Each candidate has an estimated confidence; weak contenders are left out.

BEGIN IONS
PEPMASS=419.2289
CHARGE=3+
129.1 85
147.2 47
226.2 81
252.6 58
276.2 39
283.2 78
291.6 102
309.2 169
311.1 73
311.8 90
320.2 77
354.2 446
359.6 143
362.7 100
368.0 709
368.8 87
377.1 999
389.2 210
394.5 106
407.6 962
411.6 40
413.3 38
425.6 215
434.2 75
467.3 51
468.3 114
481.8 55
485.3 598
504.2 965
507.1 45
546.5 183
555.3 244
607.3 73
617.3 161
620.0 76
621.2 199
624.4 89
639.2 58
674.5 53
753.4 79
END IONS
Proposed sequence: KPNAGNGLDLEK
ID confidence: confident, 99%
Mods: none
Elemental formula: C53H90N16O19
Calculated monoisotopic mass: 1254.6568 Da
Precursor error: +6.4 ppm
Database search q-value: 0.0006
Precursor neutral mass: 1254.665 Da
Residues whose order the peaks leave open: K1-P2, N3-G5
Assigned peaks:
129.1	y1-H2O
147.2	y1
226.2	b2
252.6	y4++
276.2	y2
291.6	b6++
309.2	y5++
311.1	b7-H2O++
320.2	b7++
377.1	b8++
389.2	y3
394.5	y7++
413.3	p-H2O+++
425.6	b9-H2O++ or b9-NH3++
434.2	b9++
468.3	b5
481.8	b10-H2O++
504.2	y4
546.5	b11-H2O++
555.3	b11++ or y11-H2O++
617.3	y5
621.2	b7-H2O
639.2	b7
674.5	y6

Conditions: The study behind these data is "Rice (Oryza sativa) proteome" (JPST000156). The sample material stems from Oryza sativa. Conditions of this sample: material: undifferentiated cultured cells; extract: tryptic digest; fraction: IEF fraction 4. Proteins were cut into peptides with trypsin. MS instrument: LTQ Orbitrap. Fragment tolerance: 0.5 m/z.